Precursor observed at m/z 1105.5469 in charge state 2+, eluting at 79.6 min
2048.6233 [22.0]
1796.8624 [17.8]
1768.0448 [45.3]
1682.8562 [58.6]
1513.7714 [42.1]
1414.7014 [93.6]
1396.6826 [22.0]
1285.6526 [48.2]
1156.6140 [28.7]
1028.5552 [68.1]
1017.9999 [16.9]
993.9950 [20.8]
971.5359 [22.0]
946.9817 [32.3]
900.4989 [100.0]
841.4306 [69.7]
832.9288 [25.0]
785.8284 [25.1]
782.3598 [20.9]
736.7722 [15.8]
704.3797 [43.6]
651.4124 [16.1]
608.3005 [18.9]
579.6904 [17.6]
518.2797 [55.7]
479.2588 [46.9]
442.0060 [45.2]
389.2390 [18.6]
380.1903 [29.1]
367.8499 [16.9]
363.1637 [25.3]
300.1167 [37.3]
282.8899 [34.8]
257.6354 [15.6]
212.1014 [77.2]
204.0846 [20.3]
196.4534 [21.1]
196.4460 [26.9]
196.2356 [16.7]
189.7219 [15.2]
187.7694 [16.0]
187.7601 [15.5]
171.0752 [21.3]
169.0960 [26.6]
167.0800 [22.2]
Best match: STEPNPAVEEQGAPVSVELEK [99%]
Chemical formula: C94H152N24O37; Monoisotopic mass: 2209.0750 Da; Mass error: +1.9 ppm; Cleavages seen: 12 of 20; Precursor neutral mass: 2209.079 Da; Order not shown by the fragments: S1-E3, P4-N5, P6-A7, P14-V15, S16-V17, L19-K21
Assigned peaks:
  169.0960 internal PA
  171.0752 b(2)-H2O
  212.1014 internal PN
  300.1167 b(3)-H2O
  380.1903 internal PNPA
  389.2390 y(3)
  479.2588 internal PNPAV
  518.2797 y(4)
  608.3005 internal PNPAVE
  704.3797 y(6)
  841.4306 y(16)++
  900.4989 y(8)
  946.9817 y(18)++
  971.5359 y(9)
  1028.5552 y(10)
  1156.6140 y(11)
  1285.6526 y(12)
  1396.6826 y(13)-H2O
  1414.7014 y(13)
  1513.7714 y(14)

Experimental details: Organism of origin: Sparus aurata. Sample details: material: skin mucus; treatment: repeated net-handling. The protease used was trypsin. Note that the instrument was Q Exactive.